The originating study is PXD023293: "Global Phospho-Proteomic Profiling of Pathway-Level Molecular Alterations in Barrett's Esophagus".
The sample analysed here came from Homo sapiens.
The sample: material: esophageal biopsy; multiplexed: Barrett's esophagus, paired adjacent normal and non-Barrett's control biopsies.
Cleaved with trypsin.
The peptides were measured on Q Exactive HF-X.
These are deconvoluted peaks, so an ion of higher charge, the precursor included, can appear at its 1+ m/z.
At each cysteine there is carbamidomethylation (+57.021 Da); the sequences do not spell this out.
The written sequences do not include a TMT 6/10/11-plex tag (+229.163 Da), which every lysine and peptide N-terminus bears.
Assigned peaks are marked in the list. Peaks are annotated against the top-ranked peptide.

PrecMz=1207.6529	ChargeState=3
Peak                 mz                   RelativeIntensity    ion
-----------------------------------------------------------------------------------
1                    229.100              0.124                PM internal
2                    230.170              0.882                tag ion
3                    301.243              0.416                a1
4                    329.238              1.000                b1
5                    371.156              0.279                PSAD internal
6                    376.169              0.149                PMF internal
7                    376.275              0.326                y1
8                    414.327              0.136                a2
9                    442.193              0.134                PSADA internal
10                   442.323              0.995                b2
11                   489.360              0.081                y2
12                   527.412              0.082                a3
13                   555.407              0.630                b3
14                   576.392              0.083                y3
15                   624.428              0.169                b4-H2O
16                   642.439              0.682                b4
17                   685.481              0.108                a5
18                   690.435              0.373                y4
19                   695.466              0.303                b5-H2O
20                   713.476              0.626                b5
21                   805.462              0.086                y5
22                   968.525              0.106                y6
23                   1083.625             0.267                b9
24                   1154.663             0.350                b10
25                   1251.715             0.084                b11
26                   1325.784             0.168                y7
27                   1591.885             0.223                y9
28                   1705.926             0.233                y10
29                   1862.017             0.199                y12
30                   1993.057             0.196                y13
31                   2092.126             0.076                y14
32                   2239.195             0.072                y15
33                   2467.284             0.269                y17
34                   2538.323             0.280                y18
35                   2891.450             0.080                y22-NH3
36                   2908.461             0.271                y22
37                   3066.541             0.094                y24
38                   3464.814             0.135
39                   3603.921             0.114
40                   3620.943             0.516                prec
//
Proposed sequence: VIISAPSADAPMFVMGVNHEKYDNSLK
ID confidence: confident, 99%
Other candidates: none in contention
Calculated mass: 3619.9351 Da | Bond coverage: 21 of 26 | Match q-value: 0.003 | Species: Homo sapiens